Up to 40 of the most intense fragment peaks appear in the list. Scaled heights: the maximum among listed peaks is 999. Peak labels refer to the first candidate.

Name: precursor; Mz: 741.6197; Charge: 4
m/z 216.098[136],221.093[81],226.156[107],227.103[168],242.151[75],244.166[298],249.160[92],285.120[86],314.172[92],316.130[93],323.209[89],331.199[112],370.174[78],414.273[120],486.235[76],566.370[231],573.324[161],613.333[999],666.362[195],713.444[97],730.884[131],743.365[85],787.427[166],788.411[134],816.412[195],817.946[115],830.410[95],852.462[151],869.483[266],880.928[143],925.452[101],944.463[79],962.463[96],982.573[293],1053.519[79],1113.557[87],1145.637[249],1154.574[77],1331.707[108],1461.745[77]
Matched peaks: 216.098 (int(SQ)); 226.156 (y2-H2O); 242.151 (int(LQ)); 244.166 (y2); 285.120 (b3-H2O); 314.172 (y3-NH3); 316.130 (int(EW)); 331.199 (y3); 370.174 (int(PGQS)); 573.324 (y10++); 613.333 (y6); 666.362 (y11++); 730.884 (y12++); 787.427 (y13++); 852.462 (y8-NH3); 869.483 (y8); 982.573 (y9); 1053.519 (y18-H2O++); 1145.637 (y10); 1331.707 (y11)
Matches:
1. SSQSIVHTN(deam)GNTYLEWYLQKPGQSPK (confidence 0.70)
2. SSQSIVHTNGN(deam)TYLEWYLQKPGQSPK (confidence 0.15)
3. something unlisted (confidence 0.15)
Too few site-determining ions to place the modification firmly.

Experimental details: Proteins were proteolysed with trypsin. The mass spectrometer used was Q Exactive HF, with HCD as the fragmentation method.